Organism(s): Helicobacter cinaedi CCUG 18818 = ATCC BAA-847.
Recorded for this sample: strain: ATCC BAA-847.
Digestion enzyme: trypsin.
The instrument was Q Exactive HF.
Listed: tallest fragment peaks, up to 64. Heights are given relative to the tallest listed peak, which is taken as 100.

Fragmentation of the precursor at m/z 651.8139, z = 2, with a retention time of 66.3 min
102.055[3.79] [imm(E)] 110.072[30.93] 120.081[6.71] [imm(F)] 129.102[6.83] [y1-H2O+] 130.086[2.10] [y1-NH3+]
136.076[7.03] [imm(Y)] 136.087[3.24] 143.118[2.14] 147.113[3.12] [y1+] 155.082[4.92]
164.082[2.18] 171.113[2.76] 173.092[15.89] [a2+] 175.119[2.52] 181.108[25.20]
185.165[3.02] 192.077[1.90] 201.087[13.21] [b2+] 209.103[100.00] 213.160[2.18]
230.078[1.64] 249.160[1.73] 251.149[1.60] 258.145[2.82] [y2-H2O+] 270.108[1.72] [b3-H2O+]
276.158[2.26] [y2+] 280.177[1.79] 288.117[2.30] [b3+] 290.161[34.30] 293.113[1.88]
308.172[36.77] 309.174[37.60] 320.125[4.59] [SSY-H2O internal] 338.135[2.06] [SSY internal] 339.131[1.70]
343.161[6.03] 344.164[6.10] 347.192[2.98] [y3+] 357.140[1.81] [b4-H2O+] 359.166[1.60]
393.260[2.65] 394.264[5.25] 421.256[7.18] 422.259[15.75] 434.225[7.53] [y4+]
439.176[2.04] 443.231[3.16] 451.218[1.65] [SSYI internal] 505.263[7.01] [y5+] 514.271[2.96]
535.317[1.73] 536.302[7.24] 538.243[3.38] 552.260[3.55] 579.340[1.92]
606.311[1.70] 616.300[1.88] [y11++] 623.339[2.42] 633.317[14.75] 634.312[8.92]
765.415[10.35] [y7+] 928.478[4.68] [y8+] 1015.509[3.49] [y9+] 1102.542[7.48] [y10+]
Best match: AESSYIFASAEK
Match confidence: 0.99
Close rivals: none found
Monoisotopic mass: 1301.6139 Da
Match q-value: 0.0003
Source protein: histidine kinase (HCBAA847_1129, A0AAI8QG76)
Protein's organism: Helicobacter cinaedi
Neutral mass: 1301.613 Da
Order not fixed by the main ion series: I6-F7